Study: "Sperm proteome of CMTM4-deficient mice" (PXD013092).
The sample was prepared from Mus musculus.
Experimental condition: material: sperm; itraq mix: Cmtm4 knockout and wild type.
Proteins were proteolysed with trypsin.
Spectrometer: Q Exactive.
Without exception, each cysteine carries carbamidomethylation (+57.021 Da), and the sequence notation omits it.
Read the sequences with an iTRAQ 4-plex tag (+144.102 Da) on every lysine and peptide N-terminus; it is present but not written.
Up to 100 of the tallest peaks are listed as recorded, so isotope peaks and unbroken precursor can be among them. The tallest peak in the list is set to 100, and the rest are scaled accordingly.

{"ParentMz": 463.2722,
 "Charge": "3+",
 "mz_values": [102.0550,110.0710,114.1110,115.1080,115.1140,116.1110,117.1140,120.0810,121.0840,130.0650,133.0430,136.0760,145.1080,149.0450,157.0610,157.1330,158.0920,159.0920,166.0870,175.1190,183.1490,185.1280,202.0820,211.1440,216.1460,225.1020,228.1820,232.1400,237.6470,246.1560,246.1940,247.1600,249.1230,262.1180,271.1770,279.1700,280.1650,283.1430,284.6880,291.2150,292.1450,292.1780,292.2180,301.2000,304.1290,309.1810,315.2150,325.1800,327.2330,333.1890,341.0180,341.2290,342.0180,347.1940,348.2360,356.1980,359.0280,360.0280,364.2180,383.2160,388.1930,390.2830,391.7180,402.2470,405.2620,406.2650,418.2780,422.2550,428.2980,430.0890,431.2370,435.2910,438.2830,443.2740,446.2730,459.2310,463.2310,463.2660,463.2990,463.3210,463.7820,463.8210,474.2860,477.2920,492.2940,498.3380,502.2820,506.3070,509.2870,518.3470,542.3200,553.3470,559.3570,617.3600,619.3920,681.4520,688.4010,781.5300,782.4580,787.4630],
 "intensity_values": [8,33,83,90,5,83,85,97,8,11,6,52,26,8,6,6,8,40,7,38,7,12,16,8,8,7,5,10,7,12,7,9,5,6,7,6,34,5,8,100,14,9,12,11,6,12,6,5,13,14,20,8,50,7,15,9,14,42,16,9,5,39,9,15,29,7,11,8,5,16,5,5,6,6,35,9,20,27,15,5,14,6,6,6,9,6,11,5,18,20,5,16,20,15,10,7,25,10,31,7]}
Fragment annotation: 291.2150 is y1, 390.2830 is y2, 553.3470 is y3, 232.1400 is b1, 333.1890 is b2, 446.2730 is b3, 559.3570 is b4, 688.4010 is b5, 418.2780 is a3, 102.0550 is Imm-E, 120.0810 is Imm-F, 136.0760 is Imm-Y, 145.1080 is whole tag, 114.1110 is reporter ion, 115.1080 is reporter ion, 115.1140 is reporter ion, 116.1110 is reporter ion, 117.1140 is reporter ion, 121.0840 is Imm-F M+1, 292.2180 is y1 M+1
Possible identities:
1. STLLEFYVK (prob. 0.99)
Precursor mass error: -3.9 ppm | Share of listed intensity explained: 46% | Cleavages seen: 8 of 8 | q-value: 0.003 | From protein: Stalled ribosome sensor GCN1 (Gcn1, E9PVA8) | Protein positions: 221-229 | Species: Mus musculus | Order not shown by the fragments: none